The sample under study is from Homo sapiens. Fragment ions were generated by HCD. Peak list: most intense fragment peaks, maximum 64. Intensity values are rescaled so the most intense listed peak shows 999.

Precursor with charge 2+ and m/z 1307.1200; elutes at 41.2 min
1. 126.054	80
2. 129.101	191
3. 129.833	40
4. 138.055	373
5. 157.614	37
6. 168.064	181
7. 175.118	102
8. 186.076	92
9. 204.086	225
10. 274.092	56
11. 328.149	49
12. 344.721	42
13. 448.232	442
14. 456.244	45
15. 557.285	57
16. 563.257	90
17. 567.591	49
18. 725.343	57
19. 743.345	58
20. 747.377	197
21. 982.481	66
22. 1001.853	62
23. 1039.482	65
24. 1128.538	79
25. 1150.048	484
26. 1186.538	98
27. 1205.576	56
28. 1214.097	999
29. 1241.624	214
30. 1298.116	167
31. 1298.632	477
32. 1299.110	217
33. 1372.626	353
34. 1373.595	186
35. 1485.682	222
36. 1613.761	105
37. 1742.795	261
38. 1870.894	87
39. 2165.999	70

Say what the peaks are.
175.118  y1
328.149  int PET
448.232  y3
456.244  int KPET
563.257  y4
725.343  b7-H2O
743.345  b7
747.377  y6
982.481  b9-H2O
1039.482  y8
1128.538  b10
1150.048  y19++
1186.538  y9
1205.576  y20-NH3++
1214.097  y20++
1241.624  b11
1298.116  precursor-H2O++
1298.632  precursor-NH3++
1372.626  y11
1485.682  y12
1613.761  y13
1742.795  y14
1870.894  y15
2165.999  b19

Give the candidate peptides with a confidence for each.
1) ADKPETTKEQLGEFYEALDC(cam)LR	90%

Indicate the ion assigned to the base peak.
The identity of the m/z 1214.097 peak is y20++: the last 20 residues (KPETTKEQLGEFYEALDCLR), charge 2+.

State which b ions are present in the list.
b7, b10, b11 and b19.

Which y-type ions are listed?
y1, y3, y4, y6, y8, y9, y11, y12, y13, y14, y15, y19 and y20.

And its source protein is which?
Alpha-1-acid glycoprotein 1 (ORM1, P02763), residues 146 to 167.